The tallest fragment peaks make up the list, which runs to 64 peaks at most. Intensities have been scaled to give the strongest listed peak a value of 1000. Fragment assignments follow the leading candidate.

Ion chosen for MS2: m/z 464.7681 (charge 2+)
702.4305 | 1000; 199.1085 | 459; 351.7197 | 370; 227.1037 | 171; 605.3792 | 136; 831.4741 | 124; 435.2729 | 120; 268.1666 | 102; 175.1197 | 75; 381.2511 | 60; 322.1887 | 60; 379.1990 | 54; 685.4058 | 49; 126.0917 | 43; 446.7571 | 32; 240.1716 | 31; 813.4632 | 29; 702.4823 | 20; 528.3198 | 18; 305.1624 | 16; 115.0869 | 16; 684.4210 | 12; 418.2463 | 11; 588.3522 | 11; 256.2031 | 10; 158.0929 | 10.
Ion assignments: y5 at 702.43, a2 at 199.11, y5²⁺ at 351.72, b2 at 227.10, y4 at 605.38, y6 at 831.47, y3 at 435.27, int. PK[Acetyl] at 268.17, y1 at 175.12, int. PK[Acetyl]L at 381.25, y2 at 322.19, y5-NH3 at 685.41, Imm-K(ac)-NH3 at 126.09, int. PK[Acetyl]-CO at 240.17, y6-H2O at 813.46, int. PK[Acetyl]LF at 528.32, y2-NH3 at 305.16, y3-NH3 at 418.25, y4-NH3 at 588.35, y1-NH3 at 158.09
First choice: PEPK[Acetyl]LFR (prob. 0.99)
Mods: acetylation on K4 | Mass error: +4.1 ppm | Source protein: Large ribosomal subunit protein eL20A (RPL20A, P0CX23) | Position in protein: 20-26 | Peptide ends: one end was not made by the enzyme | Order not fixed by the main ion series: none

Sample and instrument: The sample originates from Saccharomyces cerevisiae. Sample conditions: material: cells; medium: medium lacking leucine and uracil. Proteolysis was carried out with trypsin. Tandem mass spectra were obtained on Orbitrap Eclipse by means of HCD fragmentation.